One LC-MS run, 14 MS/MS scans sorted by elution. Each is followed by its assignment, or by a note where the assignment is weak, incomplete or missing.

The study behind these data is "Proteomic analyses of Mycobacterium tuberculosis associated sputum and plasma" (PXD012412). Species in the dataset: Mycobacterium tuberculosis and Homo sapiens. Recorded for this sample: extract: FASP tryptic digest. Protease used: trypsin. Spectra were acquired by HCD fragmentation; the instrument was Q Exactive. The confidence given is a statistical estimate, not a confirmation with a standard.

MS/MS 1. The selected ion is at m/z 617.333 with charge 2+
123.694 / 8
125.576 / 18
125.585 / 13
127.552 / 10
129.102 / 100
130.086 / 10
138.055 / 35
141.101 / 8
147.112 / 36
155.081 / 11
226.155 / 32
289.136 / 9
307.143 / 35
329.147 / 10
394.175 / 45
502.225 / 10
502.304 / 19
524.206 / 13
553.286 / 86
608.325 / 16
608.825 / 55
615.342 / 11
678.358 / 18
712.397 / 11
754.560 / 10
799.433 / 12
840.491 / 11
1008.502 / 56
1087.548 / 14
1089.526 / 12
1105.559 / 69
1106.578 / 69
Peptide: KPGSSVK[+57.0215]VSC[+57.0215]K (prob. 0.75); another sequence or form (prob. 0.25)
Marked peaks:
  129.102 y1-H2O
  130.086 y1-NH3
  147.112 y1
  155.081 PG internal
  226.155 b2
  307.143 y2
  329.147 PGSS internal
  394.175 y3
  553.286 y10^2+
  608.325 prec-H2O^2+
  608.825 prec-NH3^2+
  678.358 y5
  840.491 b8
  1008.502 y9
  1087.548 b10
  1105.559 y10

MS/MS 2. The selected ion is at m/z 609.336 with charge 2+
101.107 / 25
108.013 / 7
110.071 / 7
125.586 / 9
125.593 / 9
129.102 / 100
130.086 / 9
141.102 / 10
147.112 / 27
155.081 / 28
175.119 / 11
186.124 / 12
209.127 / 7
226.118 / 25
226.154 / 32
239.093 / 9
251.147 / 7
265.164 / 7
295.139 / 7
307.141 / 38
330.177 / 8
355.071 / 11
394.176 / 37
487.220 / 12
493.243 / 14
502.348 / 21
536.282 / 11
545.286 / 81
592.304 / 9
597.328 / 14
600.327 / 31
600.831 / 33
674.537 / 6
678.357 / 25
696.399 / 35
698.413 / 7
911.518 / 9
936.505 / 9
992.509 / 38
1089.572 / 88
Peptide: KPGASVK[+57.0215]VSC[+57.0215]K (prob. 0.75); another sequence or form (prob. 0.25)
Marked peaks:
  101.107 a1
  129.102 y1-H2O
  130.086 y1-NH3
  147.112 y1
  155.081 PG internal
  209.127 b2-NH3
  226.118 PGA internal
  226.154 b2
  265.164 b3-H2O
  307.141 y2
  394.176 y3
  493.243 y4
  536.282 b10^2+
  545.286 y10^2+
  597.328 PGASVK[+57.0215] internal
  600.327 prec-H2O^2+
  600.831 prec-NH3^2+
  678.357 y5
  911.518 b9
  992.509 y9
  1089.572 y10

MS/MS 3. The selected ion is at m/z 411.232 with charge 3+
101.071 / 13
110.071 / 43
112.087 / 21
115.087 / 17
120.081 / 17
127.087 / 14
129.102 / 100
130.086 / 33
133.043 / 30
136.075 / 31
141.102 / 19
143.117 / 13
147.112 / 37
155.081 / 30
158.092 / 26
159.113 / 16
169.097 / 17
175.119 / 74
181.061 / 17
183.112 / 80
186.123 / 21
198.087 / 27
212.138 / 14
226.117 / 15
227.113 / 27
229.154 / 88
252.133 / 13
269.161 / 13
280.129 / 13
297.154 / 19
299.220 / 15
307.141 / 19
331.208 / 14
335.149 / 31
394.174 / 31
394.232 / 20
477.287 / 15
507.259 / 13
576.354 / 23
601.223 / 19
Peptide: K[+43.0058]PGATVKISC[+57.0215]K (prob. 0.25); KPGATVK[+43.0058]ISC[+57.0215]K (prob. 0.10); another sequence or form (prob. 0.65)
These differ only in where the modification sits.
Marked peaks for the first candidate:
  129.102 y1-H2O
  130.086 y1-NH3
  133.043 imm(C(cam))
  147.112 y1
  155.081 b3-NH3^2+
  252.133 b2-NH3
  269.161 b2
  307.141 y2
  394.174 y3
  507.259 y4

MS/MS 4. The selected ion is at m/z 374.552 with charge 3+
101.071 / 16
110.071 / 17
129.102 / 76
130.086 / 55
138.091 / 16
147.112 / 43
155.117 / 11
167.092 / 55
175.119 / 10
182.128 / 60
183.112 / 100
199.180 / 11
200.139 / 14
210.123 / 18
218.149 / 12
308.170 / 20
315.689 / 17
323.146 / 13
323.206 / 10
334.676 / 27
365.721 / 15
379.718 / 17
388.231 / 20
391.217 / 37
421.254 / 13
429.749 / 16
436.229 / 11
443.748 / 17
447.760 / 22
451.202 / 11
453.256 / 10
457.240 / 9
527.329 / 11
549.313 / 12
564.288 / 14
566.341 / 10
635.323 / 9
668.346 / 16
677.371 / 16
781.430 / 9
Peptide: QVLLH[+57.0215]QQAK (prob. 0.75); another sequence or form (prob. 0.25)
Marked peaks:
  101.071 a1
  110.071 imm(H)
  129.102 y1-H2O
  130.086 y1-NH3
  147.112 y1
  200.139 a2
  210.123 b2-H2O
  218.149 y2
  315.689 b5-H2O^2+
  323.206 b3-H2O
  334.676 y5^2+
  379.718 b6-H2O^2+
  391.217 y6^2+
  421.254 LLH[+57.0215] internal
  436.229 LH[+57.0215]Q internal
  443.748 b7-H2O^2+
  447.760 y7^2+
  451.202 H[+57.0215]QQ internal
  457.240 y4-NH3
  549.313 LLH[+57.0215]Q internal
  564.288 LH[+57.0215]QQ internal
  668.346 y5
  781.430 y6

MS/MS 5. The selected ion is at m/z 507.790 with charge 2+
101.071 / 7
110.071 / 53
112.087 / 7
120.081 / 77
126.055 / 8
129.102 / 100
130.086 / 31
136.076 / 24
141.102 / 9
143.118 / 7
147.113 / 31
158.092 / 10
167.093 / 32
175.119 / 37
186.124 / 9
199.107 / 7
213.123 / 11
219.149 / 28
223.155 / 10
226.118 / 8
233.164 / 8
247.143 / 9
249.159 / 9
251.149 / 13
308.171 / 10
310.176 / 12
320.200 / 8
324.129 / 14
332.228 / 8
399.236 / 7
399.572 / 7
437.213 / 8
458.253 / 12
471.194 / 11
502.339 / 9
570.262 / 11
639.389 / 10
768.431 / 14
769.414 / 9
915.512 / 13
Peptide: VFEH[+57.0215]IGKK (prob. 0.50); VFEHIGK[+57.0215]K (prob. 0.20); another sequence or form (prob. 0.30)
These differ only in where the modification sits.
Marked peaks for the first candidate:
  110.071 imm(H)
  120.081 imm(F)
  129.102 y1-H2O
  130.086 y1-NH3
  147.113 y1
  186.124 GK internal
  219.149 a2
  247.143 b2
  308.171 H[+57.0215]I internal
  320.200 y5^2+
  324.129 EH[+57.0215] internal
  332.228 y3
  437.213 EH[+57.0215]I internal
  458.253 y7^2+
  471.194 FEH[+57.0215] internal
  570.262 b4
  639.389 y5
  768.431 y6
  915.512 y7

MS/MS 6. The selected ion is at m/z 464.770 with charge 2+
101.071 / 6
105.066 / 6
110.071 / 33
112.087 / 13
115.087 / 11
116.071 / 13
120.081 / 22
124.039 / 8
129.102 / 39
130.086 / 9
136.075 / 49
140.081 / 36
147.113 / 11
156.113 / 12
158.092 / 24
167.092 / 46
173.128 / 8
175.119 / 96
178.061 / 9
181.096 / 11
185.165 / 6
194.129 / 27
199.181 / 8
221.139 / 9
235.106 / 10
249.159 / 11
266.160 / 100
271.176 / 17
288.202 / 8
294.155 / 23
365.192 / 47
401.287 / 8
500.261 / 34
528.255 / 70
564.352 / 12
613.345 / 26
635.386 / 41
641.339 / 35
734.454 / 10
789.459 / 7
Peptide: H[+57.0215]VAYIIR (prob. 0.45); [+57.0215]-HVAYIIR (prob. 0.45)
These differ only in where the modification sits.
Marked peaks for the first candidate:
  110.071 imm(H)
  112.087 imm(R-NH3)
  136.075 imm(Y)
  158.092 y1-NH3
  167.092 a1
  175.119 y1
  235.106 AY internal
  266.160 a2
  271.176 y2-NH3
  288.202 y2
  294.155 b2
  365.192 b3
  401.287 y3
  500.261 a4
  528.255 b4
  564.352 y4
  613.345 a5
  635.386 y5
  641.339 b5
  734.454 y6

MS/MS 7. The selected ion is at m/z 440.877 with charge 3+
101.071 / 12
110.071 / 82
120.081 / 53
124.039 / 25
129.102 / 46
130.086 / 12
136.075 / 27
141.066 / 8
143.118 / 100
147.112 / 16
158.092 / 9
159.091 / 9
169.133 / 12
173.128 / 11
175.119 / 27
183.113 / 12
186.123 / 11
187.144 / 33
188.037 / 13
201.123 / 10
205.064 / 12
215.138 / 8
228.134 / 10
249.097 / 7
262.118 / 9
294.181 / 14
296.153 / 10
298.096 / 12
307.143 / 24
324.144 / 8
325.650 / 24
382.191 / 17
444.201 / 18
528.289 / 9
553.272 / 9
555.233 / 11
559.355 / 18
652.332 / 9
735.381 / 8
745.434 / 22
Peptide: [+57.0215]-LGM[+15.9949]FNIQHC[+57.0215]K (prob. 0.35); another sequence or form (prob. 0.65)
Marked peaks:
  101.071 imm(Q)
  110.071 imm(H)
  120.081 imm(F)
  129.102 y1-H2O
  130.086 y1-NH3
  143.118 a1
  147.112 y1
  205.064 GM[+15.9949] internal
  228.134 b2
  262.118 FN internal
  298.096 HC[+57.0215] internal
  307.143 y2
  444.201 y3
  555.233 y4-NH3

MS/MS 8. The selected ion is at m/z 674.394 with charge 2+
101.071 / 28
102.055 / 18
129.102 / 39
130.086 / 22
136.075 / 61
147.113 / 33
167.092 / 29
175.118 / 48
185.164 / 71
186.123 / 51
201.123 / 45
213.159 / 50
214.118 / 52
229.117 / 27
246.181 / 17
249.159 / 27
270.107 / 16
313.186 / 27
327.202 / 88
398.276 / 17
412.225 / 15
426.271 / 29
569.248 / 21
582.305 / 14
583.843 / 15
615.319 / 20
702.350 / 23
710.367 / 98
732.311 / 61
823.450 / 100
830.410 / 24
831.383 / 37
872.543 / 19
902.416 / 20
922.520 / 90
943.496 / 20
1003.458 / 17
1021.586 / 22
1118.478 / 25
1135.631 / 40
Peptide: LVNVVLGAH[+57.0215]NVR (prob. 0.70); another sequence or form (prob. 0.30)
Marked peaks:
  175.118 y1
  185.164 a2
  186.123 VN-CO internal
  213.159 b2
  214.118 VN internal
  313.186 VNV internal
  327.202 b3
  398.276 a4
  412.225 y7^2+
  426.271 b4
  582.305 y4
  710.367 y6
  823.450 y7
  922.520 y8
  1021.586 y9
  1135.631 y10

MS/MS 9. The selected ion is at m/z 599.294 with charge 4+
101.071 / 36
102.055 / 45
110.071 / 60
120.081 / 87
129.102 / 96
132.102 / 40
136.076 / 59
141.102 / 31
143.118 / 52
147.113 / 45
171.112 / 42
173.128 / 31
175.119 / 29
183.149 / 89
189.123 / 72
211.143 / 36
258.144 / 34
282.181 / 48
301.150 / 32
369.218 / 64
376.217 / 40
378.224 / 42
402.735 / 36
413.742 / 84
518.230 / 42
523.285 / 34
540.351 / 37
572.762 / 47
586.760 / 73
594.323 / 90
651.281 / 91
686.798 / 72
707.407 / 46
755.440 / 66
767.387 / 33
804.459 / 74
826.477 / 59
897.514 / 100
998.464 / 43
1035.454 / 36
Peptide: KGDTFSC[+57.0215]MVGH[+57.0215]EALPLAFTQK (prob. 0.25); KGDTFSC[+57.0215]MVGHE[+57.0215]ALPLAFTQK (prob. 0.05); another sequence or form (prob. 0.70)
These differ only in where the modification sits.
Marked peaks for the first candidate:
  101.071 imm(Q)
  102.055 imm(E)
  110.071 imm(H)
  120.081 imm(F)
  129.102 y1-H2O
  147.113 y1
  258.144 y2-NH3
  282.181 ALP internal
  301.150 b3
  376.217 y3
  402.735 y7^2+
  523.285 y4
  594.323 y5
  707.407 y6
  804.459 y7

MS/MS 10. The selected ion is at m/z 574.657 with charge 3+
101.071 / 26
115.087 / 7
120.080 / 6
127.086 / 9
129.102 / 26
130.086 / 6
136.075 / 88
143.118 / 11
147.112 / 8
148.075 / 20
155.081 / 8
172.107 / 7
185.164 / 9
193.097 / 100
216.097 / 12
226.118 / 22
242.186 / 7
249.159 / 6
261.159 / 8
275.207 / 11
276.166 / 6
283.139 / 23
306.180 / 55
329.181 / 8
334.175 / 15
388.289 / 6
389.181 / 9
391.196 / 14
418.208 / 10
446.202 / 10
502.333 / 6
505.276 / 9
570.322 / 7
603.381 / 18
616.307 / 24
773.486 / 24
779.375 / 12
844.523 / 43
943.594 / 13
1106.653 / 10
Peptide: [+57.0215]-YLGPQYVAGITNLKK (prob. 0.75); another sequence or form (prob. 0.25)
Marked peaks:
  101.071 imm(Q)
  127.086 GP-CO internal
  129.102 y1-H2O
  130.086 y1-NH3
  136.075 imm(Y)
  147.112 y1
  155.081 GP internal
  193.097 a1
  216.097 TN internal
  226.118 PQ internal
  242.186 LK internal
  275.207 y2
  283.139 GPQ internal
  306.180 a2
  329.181 ITN internal
  334.175 b2
  388.289 y3
  389.181 PQY internal
  391.196 b3
  446.202 GPQY internal
  502.333 y4
  603.381 y5
  616.307 b5
  773.486 y7
  779.375 b6
  844.523 y8
  943.594 y9
  1106.653 y10

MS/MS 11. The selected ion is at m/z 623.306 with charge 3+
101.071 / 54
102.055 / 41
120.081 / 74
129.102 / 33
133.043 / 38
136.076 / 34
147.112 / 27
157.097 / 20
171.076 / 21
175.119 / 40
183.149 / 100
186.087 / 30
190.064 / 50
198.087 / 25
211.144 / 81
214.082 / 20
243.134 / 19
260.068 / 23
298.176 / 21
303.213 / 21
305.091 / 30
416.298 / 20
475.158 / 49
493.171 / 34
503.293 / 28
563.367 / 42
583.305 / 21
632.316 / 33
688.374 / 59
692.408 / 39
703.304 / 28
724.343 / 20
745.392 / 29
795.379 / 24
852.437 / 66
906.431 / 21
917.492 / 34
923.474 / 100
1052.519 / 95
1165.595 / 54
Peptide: [+57.0215]-C[+57.0215]STSPLLEAC[+57.0215]EFLRK (prob. 0.75); another sequence or form (prob. 0.25)
Marked peaks:
  102.055 imm(E)
  120.081 imm(F)
  129.102 y1-H2O
  133.043 imm(C(cam))
  147.112 y1
  183.149 PL-CO internal
  190.064 a1
  211.144 PL internal
  243.134 LE internal
  298.176 SPL internal
  303.213 y2
  305.091 b2
  416.298 y3
  475.158 b4-H2O
  493.171 b4
  563.367 y4
  583.305 y9^2+
  688.374 y11^2+
  692.408 y5
  703.304 b6
  852.437 y6
  923.474 y7
  1052.519 y8
  1165.595 y9

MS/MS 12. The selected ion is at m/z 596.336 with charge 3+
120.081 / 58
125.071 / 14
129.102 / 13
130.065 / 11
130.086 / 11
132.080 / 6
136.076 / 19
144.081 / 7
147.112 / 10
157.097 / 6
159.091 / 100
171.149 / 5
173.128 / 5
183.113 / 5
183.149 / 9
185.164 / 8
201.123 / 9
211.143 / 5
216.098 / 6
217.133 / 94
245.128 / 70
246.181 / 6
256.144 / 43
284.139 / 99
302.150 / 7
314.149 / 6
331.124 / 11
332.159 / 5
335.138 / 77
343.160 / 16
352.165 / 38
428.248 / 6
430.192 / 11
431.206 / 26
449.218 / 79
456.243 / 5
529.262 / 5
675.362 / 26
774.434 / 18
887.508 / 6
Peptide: LDNIPFSLIVSQDVVK (prob. 0.98)
PTMs: none
Bonds covered: 7 of 15
Order taken from the database: L1-N3, P5-I9, S11-D13
Marked peaks:
  120.081 imm(F)
  129.102 y1-H2O
  130.086 y1-NH3
  147.112 y1
  173.128 y3^2+
  201.123 a2
  246.181 y2
  343.160 b3
  428.248 a4
  456.243 b4
  675.362 y6
  774.434 y7

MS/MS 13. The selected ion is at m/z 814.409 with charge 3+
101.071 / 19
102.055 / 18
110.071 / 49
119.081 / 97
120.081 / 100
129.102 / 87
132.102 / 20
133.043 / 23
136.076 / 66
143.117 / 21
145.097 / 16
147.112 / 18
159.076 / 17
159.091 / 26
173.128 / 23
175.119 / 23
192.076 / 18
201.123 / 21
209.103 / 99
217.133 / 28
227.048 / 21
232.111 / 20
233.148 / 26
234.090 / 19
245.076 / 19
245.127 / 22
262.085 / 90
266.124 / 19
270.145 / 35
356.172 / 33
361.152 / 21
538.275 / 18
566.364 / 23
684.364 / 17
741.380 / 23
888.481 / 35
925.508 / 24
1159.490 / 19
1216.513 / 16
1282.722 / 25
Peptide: AHFSISNSAEDPFIAIH[+57.0215]AESKL (prob. 0.25); AHFSISNSAEDPFIAIHAE[+57.0215]SKL (prob. 0.05); AHFSISNSAEDPFIAIHAESK[+57.0215]L (prob. 0.05); another sequence or form (prob. 0.65)
These differ only in where the modification sits.
Marked peaks for the first candidate:
  102.055 imm(E)
  110.071 imm(H)
  120.081 imm(F)
  132.102 y1
  209.103 b2
  356.172 b3
  538.275 b5-H2O
  925.508 y8
  1159.490 b11
  1282.722 y11

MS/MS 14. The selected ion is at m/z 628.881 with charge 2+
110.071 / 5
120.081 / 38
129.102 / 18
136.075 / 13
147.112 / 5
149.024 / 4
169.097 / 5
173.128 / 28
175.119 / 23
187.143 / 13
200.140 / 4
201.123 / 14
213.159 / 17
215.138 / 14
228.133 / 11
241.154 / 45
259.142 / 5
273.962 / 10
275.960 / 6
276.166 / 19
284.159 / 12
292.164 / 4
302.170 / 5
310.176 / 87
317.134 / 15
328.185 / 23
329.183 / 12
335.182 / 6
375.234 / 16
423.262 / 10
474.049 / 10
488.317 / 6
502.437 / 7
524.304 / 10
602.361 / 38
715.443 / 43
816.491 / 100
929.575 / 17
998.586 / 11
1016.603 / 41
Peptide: [+27.9949]-LVSLTLNLVTR (prob. 0.80); another sequence or form (prob. 0.20)
Marked peaks:
  173.128 SL-CO internal
  175.119 y1
  187.143 LT-CO internal
  200.140 LN-CO internal
  201.123 SL internal
  213.159 a2
  215.138 LT internal
  228.133 LN internal
  241.154 b2
  259.142 y2-NH3
  276.166 y2
  284.159 SLT-H2O internal
  302.170 SLT internal
  310.176 b3-H2O
  328.185 b3
  329.183 TLN internal
  375.234 y3
  423.262 b4-H2O
  488.317 y4
  524.304 b5-H2O
  602.361 y5
  715.443 y6
  816.491 y7
  929.575 y8
  1016.603 y9